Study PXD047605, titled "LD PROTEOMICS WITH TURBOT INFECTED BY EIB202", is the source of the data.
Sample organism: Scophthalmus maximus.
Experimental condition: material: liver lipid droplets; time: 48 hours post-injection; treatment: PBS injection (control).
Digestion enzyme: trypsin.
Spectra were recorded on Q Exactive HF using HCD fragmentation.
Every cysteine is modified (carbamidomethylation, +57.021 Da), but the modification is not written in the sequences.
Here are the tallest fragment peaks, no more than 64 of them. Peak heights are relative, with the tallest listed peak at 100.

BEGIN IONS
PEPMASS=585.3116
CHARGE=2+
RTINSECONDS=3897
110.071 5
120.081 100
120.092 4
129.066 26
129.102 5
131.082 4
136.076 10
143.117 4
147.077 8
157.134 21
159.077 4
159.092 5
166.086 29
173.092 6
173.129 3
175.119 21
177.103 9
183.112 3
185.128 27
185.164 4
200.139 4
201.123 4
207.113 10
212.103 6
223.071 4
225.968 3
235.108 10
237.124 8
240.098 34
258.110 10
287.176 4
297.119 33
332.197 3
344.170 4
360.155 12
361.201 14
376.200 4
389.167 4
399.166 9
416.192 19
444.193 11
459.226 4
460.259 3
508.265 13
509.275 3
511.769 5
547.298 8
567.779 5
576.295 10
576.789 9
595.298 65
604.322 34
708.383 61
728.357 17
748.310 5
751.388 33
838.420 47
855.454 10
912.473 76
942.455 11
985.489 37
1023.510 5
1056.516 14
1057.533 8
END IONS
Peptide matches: {"LAFSFGSVWR": "firm"}
Monoisotopic mass: 1168.6029 Da
Precursor mass error: +4.9 ppm
Matched intensity: 38%
Bond coverage: 8 of 9
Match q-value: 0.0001
Matched peaks: 120.08 imm(F), 838.42 y7+, 985.49 y8+, 604.32 y5+, 751.39 y6+, 185.13 b2+, 175.12 y1+, 157.13 a2+, 361.20 y2+, 1056.52 y9+, 547.30 y4+, 159.09 imm(W), 344.17 y2-NH3+, 376.20 y6++, 332.20 b3+
Further peaks fit a co-eluting peptide: EQGFLSFWR, 2+, precursor 585.29. Ions: 258.11 b2+, 508.27 y3+, 595.30 y4+, 708.38 y5+, 855.45 y6+, 912.47 y7+